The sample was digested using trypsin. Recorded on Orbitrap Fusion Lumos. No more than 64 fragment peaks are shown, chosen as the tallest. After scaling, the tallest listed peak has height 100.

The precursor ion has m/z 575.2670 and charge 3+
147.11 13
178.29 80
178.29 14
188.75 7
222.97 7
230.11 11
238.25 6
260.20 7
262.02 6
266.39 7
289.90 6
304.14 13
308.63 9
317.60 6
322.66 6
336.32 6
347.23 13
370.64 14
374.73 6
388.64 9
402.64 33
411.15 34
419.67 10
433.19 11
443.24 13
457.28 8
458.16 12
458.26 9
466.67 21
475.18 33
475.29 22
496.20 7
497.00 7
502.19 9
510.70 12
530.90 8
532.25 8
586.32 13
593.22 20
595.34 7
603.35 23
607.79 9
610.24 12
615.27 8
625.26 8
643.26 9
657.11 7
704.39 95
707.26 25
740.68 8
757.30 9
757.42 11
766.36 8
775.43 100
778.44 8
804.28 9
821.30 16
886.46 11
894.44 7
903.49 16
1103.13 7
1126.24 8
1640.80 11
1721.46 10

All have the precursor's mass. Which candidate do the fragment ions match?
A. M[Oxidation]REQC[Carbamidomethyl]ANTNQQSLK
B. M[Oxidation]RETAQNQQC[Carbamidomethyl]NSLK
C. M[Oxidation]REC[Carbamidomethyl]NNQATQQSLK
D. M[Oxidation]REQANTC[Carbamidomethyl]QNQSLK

The answer is M[Oxidation]REC[Carbamidomethyl]NNQATQQSLK, option C. The b and y ions that match come to 8 for A, 5 for B, 16 for C and 7 for D.

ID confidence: near certain
Assigned peaks: 775.43 (y7), 704.39 (y6), 411.15 (b6^2), 475.18 (b7^2), 402.64 (b6-NH3^2), 707.26 (b5), 603.35 (y5), 475.29 (y4), 466.67 (b7-NH3^2), 593.22 (b4), 903.49 (y8), 821.30 (b6), 347.23 (y3), 443.24 (y8-H2O^2), 147.11 (y1), 304.14 (b2), 586.32 (y5-NH3), 510.70 (b8^2), 230.11 (internal TQ), 433.19 (b3), 886.46 (y8-NH3), 757.42 (y7-H2O), 757.30 (b6-CH4SO), 643.26 (b5-CH4SO), 458.26 (y4-NH3), 502.19 (b8-NH3^2), 804.28 (b6-NH3), 457.28 (y4-H2O), 260.20 (y2)